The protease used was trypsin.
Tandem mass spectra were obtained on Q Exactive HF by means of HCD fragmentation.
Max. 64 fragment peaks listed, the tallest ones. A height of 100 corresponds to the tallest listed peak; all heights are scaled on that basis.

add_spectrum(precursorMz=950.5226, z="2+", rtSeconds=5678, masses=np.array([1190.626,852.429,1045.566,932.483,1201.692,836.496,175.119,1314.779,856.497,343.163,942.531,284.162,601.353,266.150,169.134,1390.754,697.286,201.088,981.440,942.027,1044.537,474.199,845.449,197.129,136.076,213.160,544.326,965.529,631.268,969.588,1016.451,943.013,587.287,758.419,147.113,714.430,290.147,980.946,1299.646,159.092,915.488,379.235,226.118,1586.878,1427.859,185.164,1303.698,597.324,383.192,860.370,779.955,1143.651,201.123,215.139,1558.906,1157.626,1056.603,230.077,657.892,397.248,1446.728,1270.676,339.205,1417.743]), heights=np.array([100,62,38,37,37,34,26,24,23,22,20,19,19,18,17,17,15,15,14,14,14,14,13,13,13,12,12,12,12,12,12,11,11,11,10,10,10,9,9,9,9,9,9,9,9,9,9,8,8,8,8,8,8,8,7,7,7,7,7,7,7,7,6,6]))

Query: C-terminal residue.
Lysine, i.e. K.

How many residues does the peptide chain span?
Length: 17 residues.

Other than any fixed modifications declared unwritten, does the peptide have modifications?
Yes. The peptide carries the following: propionamide on C12.

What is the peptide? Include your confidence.
EALPVSLPQIPC[Propionamide]LSSFK
Chance of being right: 0.99

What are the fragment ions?
147.113 is y1; 201.088 is b2; 266.150 is int PVS-H2O; 284.162 is int PVS; 339.205 is int LPQ; 397.248 is int LPVS; 597.324 is b6; 852.429 is y7; 965.529 is y8; 1190.626 is y10; 1303.698 is y11; 1390.754 is y12; 1586.878 is y14

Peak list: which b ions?
b2 and b6.

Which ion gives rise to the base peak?
For m/z 1190.626, the assignment is y10: the last 10 residues (PQIPCLSSFK), charge 1+.

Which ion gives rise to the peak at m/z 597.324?
It is b6 at m/z 597.324: the first 6 residues (EALPVS), charge 1+.